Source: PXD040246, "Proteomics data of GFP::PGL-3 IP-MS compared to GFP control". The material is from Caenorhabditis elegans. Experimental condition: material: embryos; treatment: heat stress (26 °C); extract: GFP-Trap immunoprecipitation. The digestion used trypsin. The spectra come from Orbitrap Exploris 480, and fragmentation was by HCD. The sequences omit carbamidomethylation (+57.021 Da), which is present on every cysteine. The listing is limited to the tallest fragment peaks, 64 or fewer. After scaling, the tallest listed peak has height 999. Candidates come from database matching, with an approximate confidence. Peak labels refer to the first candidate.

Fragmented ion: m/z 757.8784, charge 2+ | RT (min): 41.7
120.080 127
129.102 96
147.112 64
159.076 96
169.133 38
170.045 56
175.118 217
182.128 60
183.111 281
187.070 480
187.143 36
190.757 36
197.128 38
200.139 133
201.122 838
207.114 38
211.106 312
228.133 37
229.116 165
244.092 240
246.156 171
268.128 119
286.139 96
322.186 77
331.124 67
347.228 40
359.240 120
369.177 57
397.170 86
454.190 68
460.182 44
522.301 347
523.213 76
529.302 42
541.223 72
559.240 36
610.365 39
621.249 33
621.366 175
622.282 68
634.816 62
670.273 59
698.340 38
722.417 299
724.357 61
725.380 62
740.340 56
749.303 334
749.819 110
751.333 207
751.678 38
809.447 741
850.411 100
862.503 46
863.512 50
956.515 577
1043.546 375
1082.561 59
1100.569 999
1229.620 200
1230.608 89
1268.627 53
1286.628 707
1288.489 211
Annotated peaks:
175.118  y1+
246.156  y2+
359.240  y3+
522.301  y4+
621.366  y5+
722.417  y6+
809.447  y7+
956.515  y8+
1043.546  y9+
1100.569  y10+
1229.620  y11+
1286.628  y12+
229.116  b2+
286.139  b3+
559.240  b6+
1082.561  y10-H2O+
1268.627  y12-H2O+
634.816  y12-H2O++
211.106  b2-H2O+
268.128  b3-H2O+
397.170  b4-H2O+
454.190  b5-H2O+
541.223  b6-H2O+
201.122  a2+
159.076  int. GE-CO
187.070  int. GE
244.092  int. GEG
331.124  int. GEGS
120.080  immonium F
Interpretation: EVGEGSFSTVYLAR
Estimated confidence: high, 99%
Modifications: none
Calculated monoisotopic mass: 1513.7413 Da
Precursor mass error: +0.6 ppm
Explained intensity: 73%
Bond coverage: 12 of 13
Organism: Caenorhabditis elegans
Order not fixed by the main ion series: E1-V2